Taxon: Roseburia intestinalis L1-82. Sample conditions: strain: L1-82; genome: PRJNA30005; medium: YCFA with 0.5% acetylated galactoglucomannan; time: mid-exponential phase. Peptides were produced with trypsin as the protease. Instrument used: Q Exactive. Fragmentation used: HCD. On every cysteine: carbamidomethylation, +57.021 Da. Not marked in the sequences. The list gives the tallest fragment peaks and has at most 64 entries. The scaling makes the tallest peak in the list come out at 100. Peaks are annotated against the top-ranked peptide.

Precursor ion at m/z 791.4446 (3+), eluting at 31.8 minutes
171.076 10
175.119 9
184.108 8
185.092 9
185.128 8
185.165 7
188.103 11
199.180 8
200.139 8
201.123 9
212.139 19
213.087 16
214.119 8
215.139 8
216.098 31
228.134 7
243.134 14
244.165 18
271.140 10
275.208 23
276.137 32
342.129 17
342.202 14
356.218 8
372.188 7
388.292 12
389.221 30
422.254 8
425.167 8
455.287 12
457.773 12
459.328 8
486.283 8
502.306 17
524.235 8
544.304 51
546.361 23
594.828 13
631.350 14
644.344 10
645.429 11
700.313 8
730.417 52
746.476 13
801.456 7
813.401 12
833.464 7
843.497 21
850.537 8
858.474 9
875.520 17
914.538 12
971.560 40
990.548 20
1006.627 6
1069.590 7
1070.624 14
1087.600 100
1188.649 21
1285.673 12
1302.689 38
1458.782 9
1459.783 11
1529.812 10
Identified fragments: 275.208 is y2, 388.292 is y3, 459.328 is y4, 546.361 is y5, 645.429 is y6, 746.476 is y7, 875.520 is y8, 990.548 is y9, 1087.600 is y10, 544.304 is y10^2, 1188.649 is y11, 594.828 is y11^2, 1302.689 is y12, 1458.782 is y14, 1529.812 is y15, 276.137 is b2, 389.221 is b3, 502.306 is b4, 631.350 is b5, 730.417 is b6, 843.497 is b7, 422.254 is b7^2, 914.538 is b8, 457.773 is b8^2, 971.560 is b9, 486.283 is b9^2, 1070.624 is b10, 1069.590 is y10-H2O, 1285.673 is y12-NH3, 212.139 is b2-CH4SO, 850.537 is b8-CH4SO, 1006.627 is b10-CH4SO, 185.092 is int PD-CO, 185.128 is int IA, 188.103 is int NT-CO, 201.123 is int TV, 213.087 is int PD, 214.119 is int VN, 215.139 is int IE-CO, 216.098 is int NT, 228.134 is int AGV, 243.134 is int IE, 271.140 is int GVN, 342.129 is int PDE, 342.202 is int IEV, 356.218 is int LIE, 372.188 is int GVNT, 455.287 is int LIEV, 1459.783 is y14 iso1
Candidates:
* M[Oxidation]KLIEVIAGVNTPDETVSAIKK - secure
Modifications: oxidation on M1
Elemental formula: C104H182N26O34S
Mass error: +3.7 ppm
Matched intensity: 87%
Bonds covered: 19 of 21
Neutral mass: 2371.312 Da
Residues whose order the peaks leave open: M1-K2